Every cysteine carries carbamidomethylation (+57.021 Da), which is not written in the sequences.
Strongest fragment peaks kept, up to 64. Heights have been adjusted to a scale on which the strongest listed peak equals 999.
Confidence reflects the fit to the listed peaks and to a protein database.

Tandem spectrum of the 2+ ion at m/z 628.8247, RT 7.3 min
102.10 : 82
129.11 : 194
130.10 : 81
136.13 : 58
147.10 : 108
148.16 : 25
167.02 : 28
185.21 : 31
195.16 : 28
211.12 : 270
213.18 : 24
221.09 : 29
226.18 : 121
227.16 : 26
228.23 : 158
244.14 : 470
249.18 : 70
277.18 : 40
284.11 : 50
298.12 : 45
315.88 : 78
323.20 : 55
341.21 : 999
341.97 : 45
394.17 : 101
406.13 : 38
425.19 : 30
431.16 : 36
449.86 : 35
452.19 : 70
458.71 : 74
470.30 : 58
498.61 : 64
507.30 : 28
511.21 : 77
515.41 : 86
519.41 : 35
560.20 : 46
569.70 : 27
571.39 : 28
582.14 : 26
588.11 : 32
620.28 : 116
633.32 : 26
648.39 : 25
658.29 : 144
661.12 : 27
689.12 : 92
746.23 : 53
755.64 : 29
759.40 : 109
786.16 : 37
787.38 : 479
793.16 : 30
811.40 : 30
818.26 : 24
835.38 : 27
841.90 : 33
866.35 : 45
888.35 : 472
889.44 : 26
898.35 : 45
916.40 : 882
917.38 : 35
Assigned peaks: 147.10: y_1, 244.14: y_2, 341.21: y_3, 470.30: y_4, 515.41: y_8++, 228.23: b_2, 511.21: b_4, 658.29: b_5, 787.38: b_6, 394.17: b_6++, 916.40: b_7, 129.11: y_1-H2O, 226.18: y_2-H2O, 323.20: y_3-H2O, 452.19: y_4-H2O, 211.12: b_2-NH3, 898.35: b_7-H2O, 759.40: a_6, 917.38: b_7 isotope
Interpretation: ARPWFEEPPK
Chance of being right: 99%
PTMs: none
Elemental formula: C60H85N15O15
Error: -0.1 ppm
Matched intensity: 66%
Bonds covered: 7 of 9
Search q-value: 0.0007
Measured neutral mass: 1255.635 Da
Order not fixed by the main ion series: A1-R2, P3-W4

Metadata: Proteins were subjected to digestion with trypsin. Acquired on Orbitrap Fusion Lumos. Fragment masses are of low resolution, good to about 0.5 m/z.